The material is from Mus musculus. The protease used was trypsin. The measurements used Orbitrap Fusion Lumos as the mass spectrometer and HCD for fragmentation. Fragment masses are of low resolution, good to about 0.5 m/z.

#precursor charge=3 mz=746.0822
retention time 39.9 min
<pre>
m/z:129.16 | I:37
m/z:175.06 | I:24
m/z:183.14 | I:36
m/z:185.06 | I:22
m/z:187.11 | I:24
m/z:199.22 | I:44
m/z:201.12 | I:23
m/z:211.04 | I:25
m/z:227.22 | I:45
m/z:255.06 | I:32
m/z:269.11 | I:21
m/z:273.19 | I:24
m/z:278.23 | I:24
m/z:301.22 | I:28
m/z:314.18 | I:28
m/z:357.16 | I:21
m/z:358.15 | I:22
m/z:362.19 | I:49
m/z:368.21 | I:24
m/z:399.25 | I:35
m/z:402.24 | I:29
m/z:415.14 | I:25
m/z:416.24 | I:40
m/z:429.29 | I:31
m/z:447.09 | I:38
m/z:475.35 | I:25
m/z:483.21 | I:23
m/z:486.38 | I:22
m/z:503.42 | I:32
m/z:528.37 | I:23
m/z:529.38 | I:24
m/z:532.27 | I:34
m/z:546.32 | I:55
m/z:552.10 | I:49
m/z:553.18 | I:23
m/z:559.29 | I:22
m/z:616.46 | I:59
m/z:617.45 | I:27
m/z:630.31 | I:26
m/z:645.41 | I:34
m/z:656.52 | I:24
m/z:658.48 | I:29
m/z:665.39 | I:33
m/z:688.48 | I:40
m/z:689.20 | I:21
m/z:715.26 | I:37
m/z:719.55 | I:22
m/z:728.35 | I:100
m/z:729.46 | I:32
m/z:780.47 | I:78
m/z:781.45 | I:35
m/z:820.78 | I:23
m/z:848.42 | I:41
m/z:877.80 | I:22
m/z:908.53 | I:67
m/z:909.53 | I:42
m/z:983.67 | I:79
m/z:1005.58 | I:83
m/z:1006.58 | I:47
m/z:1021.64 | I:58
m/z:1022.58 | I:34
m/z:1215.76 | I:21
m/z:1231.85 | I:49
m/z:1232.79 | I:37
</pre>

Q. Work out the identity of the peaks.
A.
175.06,y1
665.39,y5
908.53,y7
1021.64,y8
1231.85,y10
616.46,y10^2
227.22,b2
314.18,b3
503.42,b9^2
552.10,b10^2
1215.76,b11
199.22,a2
780.47,y6 or b7
1005.58,b9 or y17^2
909.53,y7 iso1
1022.58,y8 iso1
1232.79,y10 iso1

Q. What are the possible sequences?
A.
1. IISIHESPQPLLQDITYLR (confidence 99%)

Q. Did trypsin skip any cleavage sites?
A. None were missed.